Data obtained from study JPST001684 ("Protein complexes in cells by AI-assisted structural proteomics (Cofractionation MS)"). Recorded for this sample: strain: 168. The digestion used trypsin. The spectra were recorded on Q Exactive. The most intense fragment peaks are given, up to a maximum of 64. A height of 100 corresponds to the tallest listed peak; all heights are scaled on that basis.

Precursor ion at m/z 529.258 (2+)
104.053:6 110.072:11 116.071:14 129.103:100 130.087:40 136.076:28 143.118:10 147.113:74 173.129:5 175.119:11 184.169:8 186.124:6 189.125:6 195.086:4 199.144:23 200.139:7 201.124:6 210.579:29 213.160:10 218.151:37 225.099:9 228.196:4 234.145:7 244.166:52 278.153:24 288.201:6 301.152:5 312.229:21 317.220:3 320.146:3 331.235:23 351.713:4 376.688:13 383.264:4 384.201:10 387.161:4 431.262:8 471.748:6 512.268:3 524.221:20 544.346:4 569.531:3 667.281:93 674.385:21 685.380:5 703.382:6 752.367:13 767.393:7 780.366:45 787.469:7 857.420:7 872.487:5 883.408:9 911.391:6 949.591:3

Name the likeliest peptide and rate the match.
- DRDHE(me)LMK | 0.90

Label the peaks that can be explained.
129.103 (y1-H2O); 667.281 (b5); 147.113 (y1); 780.366 (b6); 130.087 (y1-NH3); 278.153 (y2); 524.221 (b4); 752.367 (a6); 110.072 (Imm-H); 883.408 (a7); 104.053 (Imm-M); 471.748 (y7++); 911.391 (b7); 387.161 (b3)

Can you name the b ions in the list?
b3, b4, b5, b6 and b7.

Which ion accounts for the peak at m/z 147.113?
At m/z 147.113 the ion is y1, which denotes the last residue (K), charge 1+.

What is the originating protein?
Histidine--tRNA ligase (hisS, O32039), residues 212 to 219.